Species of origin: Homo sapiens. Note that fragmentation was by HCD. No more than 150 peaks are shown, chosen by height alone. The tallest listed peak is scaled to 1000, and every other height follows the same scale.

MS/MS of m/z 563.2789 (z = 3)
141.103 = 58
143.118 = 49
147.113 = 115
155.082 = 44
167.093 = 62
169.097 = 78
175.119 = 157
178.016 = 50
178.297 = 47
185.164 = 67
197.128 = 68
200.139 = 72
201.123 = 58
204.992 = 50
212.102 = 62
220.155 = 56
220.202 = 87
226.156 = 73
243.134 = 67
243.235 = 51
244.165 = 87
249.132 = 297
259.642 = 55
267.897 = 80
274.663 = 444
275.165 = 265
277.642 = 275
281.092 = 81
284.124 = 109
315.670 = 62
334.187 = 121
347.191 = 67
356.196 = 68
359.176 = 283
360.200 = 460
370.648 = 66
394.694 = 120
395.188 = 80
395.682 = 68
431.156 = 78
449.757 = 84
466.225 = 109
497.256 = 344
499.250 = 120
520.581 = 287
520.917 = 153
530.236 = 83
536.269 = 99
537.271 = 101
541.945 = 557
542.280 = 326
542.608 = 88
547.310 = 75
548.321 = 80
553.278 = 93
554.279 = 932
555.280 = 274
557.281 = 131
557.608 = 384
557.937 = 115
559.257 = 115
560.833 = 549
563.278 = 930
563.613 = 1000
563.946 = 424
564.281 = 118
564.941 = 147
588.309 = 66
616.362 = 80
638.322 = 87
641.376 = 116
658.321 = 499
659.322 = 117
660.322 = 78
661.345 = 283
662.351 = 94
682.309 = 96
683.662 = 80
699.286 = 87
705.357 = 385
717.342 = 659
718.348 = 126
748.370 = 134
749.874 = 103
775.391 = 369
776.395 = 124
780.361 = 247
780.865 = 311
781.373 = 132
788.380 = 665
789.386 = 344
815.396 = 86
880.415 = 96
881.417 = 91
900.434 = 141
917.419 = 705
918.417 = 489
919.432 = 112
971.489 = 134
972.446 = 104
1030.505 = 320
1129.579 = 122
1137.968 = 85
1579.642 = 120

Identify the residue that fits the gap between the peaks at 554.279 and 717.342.
The residue mass of tyrosine (Y) is 163.063, which matches the gap of 163.063.

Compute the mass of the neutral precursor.
Using (m/z − 1.00728) × 3, the mass is 1686.815 Da.

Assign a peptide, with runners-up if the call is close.
KPADM[+15.9949]VIEAYGHGQR (confident)

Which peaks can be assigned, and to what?
141.103: int. PA-CO, 169.097: int. PA, 175.119: y(1), 226.156: b(2), 243.134: int. IE, 249.132: y(4) 2+, 277.642: y(5) 2+, 284.124: int. PAD, 359.176: y(6) 2+, 360.200: y(3), 394.694: y(7) 2+, 395.188: b(4)-NH3, 431.156: int. PADM[+15.9949], 497.256: y(4), 520.581: y(14) 3+, 520.917: y(14) 3+ iso1, 541.945: parent-CH4SO 3+, 542.280: parent-CH4SO 3+ iso1, 554.279: y(5), 555.280: y(5) iso1, 557.281: parent-H2O 3+, 557.608: parent-NH3 3+, 559.257: b(5), 563.278: parent 3+, 563.613: parent 3+ iso1, 563.946: parent 3+ iso2, 564.281: parent 3+ iso3, 658.321: b(6), 659.322: b(6) iso1, 660.322: b(6) iso2, 717.342: y(6), 718.348: y(6) iso1, 748.370: y(14)-CH4SO 2+, 780.361: y(14) 2+, 780.865: y(14) 2+ iso1, 781.373: y(14) 2+ iso2, 788.380: y(7), 789.386: y(7) iso1, 900.434: b(8), 917.419: y(8), 918.417: y(8) iso1, 971.489: b(9), 1030.505: y(9), 1129.579: y(10)